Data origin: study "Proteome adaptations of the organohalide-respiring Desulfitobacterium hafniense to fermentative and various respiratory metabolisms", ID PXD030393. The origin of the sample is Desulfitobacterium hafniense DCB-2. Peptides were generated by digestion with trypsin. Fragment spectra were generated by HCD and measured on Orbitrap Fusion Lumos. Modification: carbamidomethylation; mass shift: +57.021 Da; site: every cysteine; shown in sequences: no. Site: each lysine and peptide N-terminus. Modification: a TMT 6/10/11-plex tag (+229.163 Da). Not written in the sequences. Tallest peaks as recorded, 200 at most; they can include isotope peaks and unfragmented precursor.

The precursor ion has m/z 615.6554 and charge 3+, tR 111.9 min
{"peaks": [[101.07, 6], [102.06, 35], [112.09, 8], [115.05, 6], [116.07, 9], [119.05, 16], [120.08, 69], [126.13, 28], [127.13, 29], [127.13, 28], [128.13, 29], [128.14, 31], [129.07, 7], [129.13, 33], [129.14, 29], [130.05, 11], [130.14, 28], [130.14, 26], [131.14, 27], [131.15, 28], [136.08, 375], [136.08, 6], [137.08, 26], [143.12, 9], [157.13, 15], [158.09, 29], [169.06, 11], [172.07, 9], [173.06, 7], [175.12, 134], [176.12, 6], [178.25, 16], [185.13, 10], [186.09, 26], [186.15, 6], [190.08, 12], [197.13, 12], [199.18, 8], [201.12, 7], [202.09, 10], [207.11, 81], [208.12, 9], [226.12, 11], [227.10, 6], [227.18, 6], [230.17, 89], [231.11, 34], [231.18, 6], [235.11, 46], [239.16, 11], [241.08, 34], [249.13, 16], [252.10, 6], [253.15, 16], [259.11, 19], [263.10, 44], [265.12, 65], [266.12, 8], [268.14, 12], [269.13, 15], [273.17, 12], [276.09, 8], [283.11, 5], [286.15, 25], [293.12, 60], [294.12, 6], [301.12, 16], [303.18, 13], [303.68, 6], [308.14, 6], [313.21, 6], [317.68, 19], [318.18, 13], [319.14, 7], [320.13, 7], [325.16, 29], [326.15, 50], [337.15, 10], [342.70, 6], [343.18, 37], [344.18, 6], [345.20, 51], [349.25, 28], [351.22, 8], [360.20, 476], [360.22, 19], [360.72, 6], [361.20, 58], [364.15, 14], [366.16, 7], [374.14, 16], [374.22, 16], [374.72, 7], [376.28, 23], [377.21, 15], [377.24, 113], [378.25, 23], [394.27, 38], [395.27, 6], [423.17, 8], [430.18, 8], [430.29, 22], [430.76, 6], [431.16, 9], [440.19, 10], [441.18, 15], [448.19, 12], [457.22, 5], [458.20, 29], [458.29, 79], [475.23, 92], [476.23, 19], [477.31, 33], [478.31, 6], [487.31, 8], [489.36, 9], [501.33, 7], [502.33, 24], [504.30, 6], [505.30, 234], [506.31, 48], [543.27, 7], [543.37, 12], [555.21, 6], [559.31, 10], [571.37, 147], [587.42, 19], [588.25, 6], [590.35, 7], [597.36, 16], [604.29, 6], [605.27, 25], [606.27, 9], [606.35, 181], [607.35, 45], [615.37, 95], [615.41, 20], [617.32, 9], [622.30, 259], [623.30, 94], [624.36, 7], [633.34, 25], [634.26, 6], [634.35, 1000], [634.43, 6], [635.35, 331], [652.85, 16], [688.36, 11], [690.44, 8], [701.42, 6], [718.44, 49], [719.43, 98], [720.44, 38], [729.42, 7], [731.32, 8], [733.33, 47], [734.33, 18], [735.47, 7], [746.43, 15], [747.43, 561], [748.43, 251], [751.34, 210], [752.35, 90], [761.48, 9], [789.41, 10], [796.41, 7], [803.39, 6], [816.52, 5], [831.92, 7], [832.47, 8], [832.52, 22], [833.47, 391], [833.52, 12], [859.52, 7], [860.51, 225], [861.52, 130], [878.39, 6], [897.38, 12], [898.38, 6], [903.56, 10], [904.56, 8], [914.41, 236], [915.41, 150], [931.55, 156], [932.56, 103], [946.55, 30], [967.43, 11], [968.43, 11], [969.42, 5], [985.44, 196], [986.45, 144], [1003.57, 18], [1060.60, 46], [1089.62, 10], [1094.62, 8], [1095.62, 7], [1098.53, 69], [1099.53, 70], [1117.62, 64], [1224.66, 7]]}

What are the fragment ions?
101.07,imm(Q)
102.06,imm(E)
112.09,imm(R-NH3)
120.08,imm(F)
126.13,tag reporter
127.13,tag reporter
127.13,tag reporter
128.13,tag reporter
128.14,tag reporter
129.13,tag reporter
129.14,tag reporter
130.14,tag reporter
130.14,tag reporter
131.14,tag reporter
131.15,tag reporter
136.08,imm(Y)
137.08,imm(Y) 13C
157.13,int. LA-CO
158.09,y1-NH3+
173.06,int. DG
175.12,y1+
176.12,y1+ 13C
185.13,int. LA
186.09,int. GQ
199.18,int. IL-CO
207.11,int. AY-CO
208.12,int. AY-CO 13C
227.18,int. IL
230.17,intact tag
231.18,intact tag 13C
235.11,int. AY
263.10,int. FD
265.12,int. YE-CO
266.12,int. YE-CO 13C
286.15,y2-NH3+
293.12,int. YE
294.12,int. YE 13C
301.12,int. DGQ
303.18,y2+
320.13,int. FDG
343.18,y3-NH3+
344.18,y3-NH3+ 13C
349.25,a1+
360.20,y3+
361.20,y3+ 13C
364.15,int. AYE
377.24,b1+
378.25,b1+ 13C
448.19,int. FDGQ
457.22,y4-H2O+
458.20,y4-NH3+
475.23,y4+
476.23,y4+ 13C
477.31,a2+
478.31,a2+ 13C
505.30,b2+
506.31,b2+ 13C
555.21,int. YEFD
604.29,y5-H2O+
605.27,y5-NH3+
606.27,y5-NH3+ 13C
606.35,a3+
607.35,a3+ 13C
617.32,b3-NH3+
622.30,y5+
623.30,y5+ 13C
634.35,b3+
635.35,b3+ 13C
719.43,a4+
720.44,a4+ 13C
729.42,b4-H2O+
733.33,y6-H2O+
734.33,y6-H2O+ 13C
747.43,b4+
748.43,b4+ 13C
751.34,y6+
752.35,y6+ 13C
832.52,a5+
833.52,a5+ 13C
860.51,b5+
861.52,b5+ 13C
897.38,y7-NH3+
898.38,y7-NH3+ 13C
903.56,a6+
904.56,a6+ 13C
914.41,y7+
915.41,y7+ 13C
931.55,b6+
932.56,b6+ 13C
967.43,y8-H2O+
985.44,y8+
986.45,y8+ 13C
1094.62,b7+
1095.62,b7+ 13C
1098.53,y9+
1099.53,y9+ 13C

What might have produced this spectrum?
* FQEILAYEFDGQR | confident

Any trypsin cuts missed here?
Missed cleavages: none.